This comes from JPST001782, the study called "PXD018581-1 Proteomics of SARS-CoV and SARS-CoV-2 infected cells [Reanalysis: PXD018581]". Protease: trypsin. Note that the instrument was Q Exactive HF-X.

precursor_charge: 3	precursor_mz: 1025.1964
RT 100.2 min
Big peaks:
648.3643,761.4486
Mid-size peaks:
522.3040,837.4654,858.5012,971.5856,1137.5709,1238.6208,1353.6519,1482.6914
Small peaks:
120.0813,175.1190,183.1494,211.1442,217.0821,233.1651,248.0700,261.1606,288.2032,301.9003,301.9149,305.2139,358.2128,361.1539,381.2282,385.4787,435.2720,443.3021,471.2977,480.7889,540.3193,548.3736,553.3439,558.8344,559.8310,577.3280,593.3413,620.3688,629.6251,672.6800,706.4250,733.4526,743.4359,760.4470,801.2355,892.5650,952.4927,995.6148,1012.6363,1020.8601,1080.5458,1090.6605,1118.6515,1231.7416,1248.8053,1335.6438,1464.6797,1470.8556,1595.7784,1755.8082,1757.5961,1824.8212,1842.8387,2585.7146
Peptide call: (tmtpro)-GSQALPLFISC(cam)LEDTGQDMLASFLR (very strong, 99%)
Formula: C129[13C]7H218N32[15N]2O42S2; Intensity explained: 87%; Cleavages seen: 22 of 24; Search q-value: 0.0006; Measured neutral mass: 3072.567 Da; Order taken from the database: G1-Q3
Fragment assignments: 120.0813 imm(F), 175.1190 y1, 183.1494 LP-CO internal, 211.1442 LP internal, 217.0821 DT internal, 233.1651 LF-CO internal, 248.0700 SC(cam) internal, 261.1606 LF internal, 288.2032 y2, 305.2139 cleaved tag, 358.2128 PLF internal, 361.1539 ISC(cam) internal, 435.2720 y3, 471.2977 LPLF internal, 522.3040 y4, 577.3280 b3, 593.3413 y5, 620.3688 a4, 648.3643 b4, 706.4250 y6, 733.4526 a5, 743.4359 b5-H2O, 761.4486 b5, 837.4654 y7, 858.5012 b6, 952.4927 y8, 971.5856 b7, 1080.5458 y9, 1090.6605 a8, 1118.6515 b8, 1137.5709 y10, 1231.7416 b9, 1238.6208 y11, 1335.6438 y12-H2O, 1353.6519 y12, 1464.6797 y13-H2O, 1482.6914 y13, 1595.7784 y14, 1755.8082 y15, 1824.8212 y16-H2O, 1842.8387 y16